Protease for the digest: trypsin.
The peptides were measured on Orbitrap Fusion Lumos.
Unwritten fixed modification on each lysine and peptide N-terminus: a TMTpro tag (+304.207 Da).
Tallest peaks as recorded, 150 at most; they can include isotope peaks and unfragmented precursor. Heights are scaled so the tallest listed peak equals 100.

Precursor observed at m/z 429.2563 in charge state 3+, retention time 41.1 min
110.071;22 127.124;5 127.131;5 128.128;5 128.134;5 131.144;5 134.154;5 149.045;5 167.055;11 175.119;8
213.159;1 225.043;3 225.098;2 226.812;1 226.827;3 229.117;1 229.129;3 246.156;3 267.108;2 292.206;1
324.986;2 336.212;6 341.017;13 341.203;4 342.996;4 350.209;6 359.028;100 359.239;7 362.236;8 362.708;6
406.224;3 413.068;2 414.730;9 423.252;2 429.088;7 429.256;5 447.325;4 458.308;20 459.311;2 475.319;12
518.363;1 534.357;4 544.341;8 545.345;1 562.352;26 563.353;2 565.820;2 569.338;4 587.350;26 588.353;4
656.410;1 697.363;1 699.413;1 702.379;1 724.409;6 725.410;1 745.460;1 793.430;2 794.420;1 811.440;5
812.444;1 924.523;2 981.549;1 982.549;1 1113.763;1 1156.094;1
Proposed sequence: GLSHEVIAR [99%]
Modified residues: only the fixed ones; Chemical formula: C50[13C]7H97N15[15N]2O16; Calculated monoisotopic mass: 1284.7475 Da; Intensity explained: 61%; Bonds covered: 8 of 8; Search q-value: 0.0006
Annotated peaks: 175.119 is y_1 +R | 246.156 is y_2 +A | 359.239 is y_3 +I | 458.308 is y_4 +V | 587.350 is y_5 +E | 724.409 is y_6 +H | 362.708 is y_6^2 | 811.440 is y_7 +S | 406.224 is y_7^2 | 924.523 is y_8 +L | 362.236 is b_1 +G | 475.319 is b_2 +L | 562.352 is b_3 +S | 699.413 is b_4 +H | 350.209 is b_4^2 | 414.730 is b_5^2 +E | 229.129 is y_2-17 | 569.338 is y_5-18 | 793.430 is y_7-18 | 794.420 is y_7-17 | 544.341 is b_3-18 | 341.203 is b_4-18^2 | 447.325 is a_2 | 534.357 is a_3 | 423.252 is precursor-18^3 | 429.256 is precursor^3 | 213.159 is internal-VI | 225.098 is internal-SH | 229.117 is internal-EV | 267.108 is internal-HE | 110.071 is immonium H | 127.124 is reporter ion | 127.131 is reporter ion | 128.128 is reporter ion | 128.134 is reporter ion | 131.144 is reporter ion | 134.154 is reporter ion | 459.311 is y_4+i | 545.345 is b_3-18+i | 563.353 is b_3+i | 588.353 is y_5+i | 725.410 is y_6+i | 812.444 is y_7+i